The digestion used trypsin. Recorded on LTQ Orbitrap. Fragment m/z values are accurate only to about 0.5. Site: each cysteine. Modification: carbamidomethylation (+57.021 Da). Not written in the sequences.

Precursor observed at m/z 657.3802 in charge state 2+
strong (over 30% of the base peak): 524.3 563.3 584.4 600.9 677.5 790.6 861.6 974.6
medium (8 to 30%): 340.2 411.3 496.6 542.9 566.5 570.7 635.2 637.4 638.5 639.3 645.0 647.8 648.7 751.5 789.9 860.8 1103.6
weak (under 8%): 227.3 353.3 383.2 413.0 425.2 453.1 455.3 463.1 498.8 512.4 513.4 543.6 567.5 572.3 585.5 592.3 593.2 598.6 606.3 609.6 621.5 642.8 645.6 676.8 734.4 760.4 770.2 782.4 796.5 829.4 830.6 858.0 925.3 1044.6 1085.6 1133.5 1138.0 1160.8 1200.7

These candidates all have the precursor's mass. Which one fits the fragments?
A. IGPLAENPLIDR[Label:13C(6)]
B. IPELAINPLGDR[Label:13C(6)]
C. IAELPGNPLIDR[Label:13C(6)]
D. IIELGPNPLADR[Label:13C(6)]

Selected: B, IPELAINPLGDR[Label:13C(6)]. Number of matched b and y ions: 4 for A, 15 for B, 5 for C and 4 for D.

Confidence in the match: confident, 99%
Peak identities: {"b3+": 340.2, "y3+": 353.3, "a4+": 425.2, "b5+": 524.3, "y5+": 563.3, "y11++": 600.9, "b6+": 637.4, "y6+": 677.5, "b7-NH3+": 734.4, "b7+": 751.5, "y7+": 790.6, "y8+": 861.6, "y9+": 974.6, "y10-H2O+": 1085.6, "y10+": 1103.6, "b11+": 1133.5, "y11+": 1200.7}